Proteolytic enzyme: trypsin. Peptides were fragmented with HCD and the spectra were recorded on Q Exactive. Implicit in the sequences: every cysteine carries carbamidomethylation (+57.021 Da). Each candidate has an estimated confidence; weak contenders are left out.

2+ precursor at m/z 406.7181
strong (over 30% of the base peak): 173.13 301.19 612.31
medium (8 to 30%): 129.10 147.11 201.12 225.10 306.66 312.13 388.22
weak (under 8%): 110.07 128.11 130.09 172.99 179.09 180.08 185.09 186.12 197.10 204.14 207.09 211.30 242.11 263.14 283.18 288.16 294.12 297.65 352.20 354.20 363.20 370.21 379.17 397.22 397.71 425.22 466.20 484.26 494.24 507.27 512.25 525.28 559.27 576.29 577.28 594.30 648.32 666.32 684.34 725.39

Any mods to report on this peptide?
None.

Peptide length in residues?
Residue count: 8.

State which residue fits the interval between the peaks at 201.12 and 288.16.
They sit 87.04 apart, and that matches serine (S) (residue mass 87.03).

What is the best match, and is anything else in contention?
SLSHSPGK
How sure: firm, 99%
Alternatives: none in contention

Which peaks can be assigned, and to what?
H immonium: 110.07
y1-H2O: 129.10
y1-NH3: 130.09
y1: 147.11
a2: 173.13
SP internal: 185.09
y2-H2O: 186.12
SH-CO internal: 197.10
b2: 201.12
y2: 204.14
SH-H2O internal: 207.09
SH internal: 225.10
SPG internal: 242.11
y5++: 263.14
y3-H2O: 283.18
b3: 288.16
SHS-H2O internal: 294.12
y6-H2O++: 297.65
y3: 301.19
y6++: 306.66
SHS internal: 312.13
y7-H2O++: 354.20
y7++: 363.20
y4-H2O: 370.21
HSPG internal: 379.17
y4: 388.22
a4: 397.22
p-H2O++: 397.71
b4: 425.22
b5-H2O: 494.24
y5-H2O: 507.27
b5: 512.25
y5: 525.28
y6-H2O: 594.30
y6: 612.31
b7-H2O: 648.32
b7: 666.32
y7: 725.39

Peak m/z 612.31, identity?
Peak m/z 612.31 -> y6: the last 6 residues (SHSPGK), charge 1+.

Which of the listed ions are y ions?
y1, y2, y3, y4, y5, y6 and y7.

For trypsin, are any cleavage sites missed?
Missed sites: 0.